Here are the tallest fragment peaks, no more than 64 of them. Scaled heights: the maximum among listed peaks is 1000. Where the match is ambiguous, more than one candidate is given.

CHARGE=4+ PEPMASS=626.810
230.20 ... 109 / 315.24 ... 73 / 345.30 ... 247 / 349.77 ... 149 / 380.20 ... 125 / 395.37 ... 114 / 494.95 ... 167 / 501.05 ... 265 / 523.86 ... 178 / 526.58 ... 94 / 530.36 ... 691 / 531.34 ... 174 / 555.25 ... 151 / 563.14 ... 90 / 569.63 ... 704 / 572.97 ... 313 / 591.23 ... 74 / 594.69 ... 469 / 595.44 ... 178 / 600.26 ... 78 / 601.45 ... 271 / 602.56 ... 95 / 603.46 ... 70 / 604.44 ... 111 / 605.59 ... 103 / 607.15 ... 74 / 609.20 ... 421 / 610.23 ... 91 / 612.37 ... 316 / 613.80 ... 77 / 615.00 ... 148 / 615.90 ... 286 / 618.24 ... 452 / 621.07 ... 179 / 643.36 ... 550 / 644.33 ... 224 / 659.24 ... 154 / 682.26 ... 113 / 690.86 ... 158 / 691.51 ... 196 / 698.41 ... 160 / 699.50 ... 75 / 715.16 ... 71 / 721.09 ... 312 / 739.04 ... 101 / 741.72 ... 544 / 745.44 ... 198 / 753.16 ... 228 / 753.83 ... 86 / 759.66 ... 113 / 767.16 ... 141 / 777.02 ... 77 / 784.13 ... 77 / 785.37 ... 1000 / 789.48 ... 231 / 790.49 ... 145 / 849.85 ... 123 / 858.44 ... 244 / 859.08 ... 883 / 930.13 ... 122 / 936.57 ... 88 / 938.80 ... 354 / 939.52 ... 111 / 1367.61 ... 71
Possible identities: {"(+229.16)-N(+0.98)GQVC(+57.02)FSTQDHK(+229.16)PC(+57.02)NPR": 0.98}
Calculated mass: 2503.2102 Da | Organism: Homo sapiens | Stretches of unproven order: G2-Q3, Q9-D10, P13-N15, P16-R17
Ions assigned:
b4++ 315.24
b1 345.30
y10+++ 494.95
y6++ 501.05
y11+++ 523.86
b3 530.36
b3 M+1 531.34
b8++ 563.14
y7++ 569.63
y12+++ 572.97
a4 601.45
b4-NH3 612.37
y5 643.36
y5 M+1 644.33
y14+++ 659.24
y9++ 690.86
y16+++ 721.09
y10++ 741.72
b15+++ 745.44
b11++ 753.16
y11++ 785.37
b5 789.48
b5 M+1 790.49
y12++ 858.44
b6 936.57
y13++ 938.80
b10 1367.61

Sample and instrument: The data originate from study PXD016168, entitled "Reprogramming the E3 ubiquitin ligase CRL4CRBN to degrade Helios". Species sampled: Homo sapiens. The study develops small-molecule molecular glues that reprogram the CRL4-CRBN E3 ligase to degrade the Treg transcription factor Helios. Global proteomics in Jurkat cells treated with DMSO (triplicate) or 1 µM of compound ALV1 or ALV2 for 4 hours assesses degradation selectivity, with all conditions multiplexed in one TMT 11-plex pool analysed as 24 fractions. The sample: run type: fraction series; strain: Jurkat; material: cells; health: T-cell acute lymphoblastic leukemia cell line; time: 4 hours; tmt channels: vehicle (DMSO) x3, ALV1 1 µM, ALV2 1 µM; fraction: 14. Cleavage enzyme: trypsin. Run on Orbitrap Fusion Lumos, fragmented with CID. Fragment tolerance: 0.5 m/z.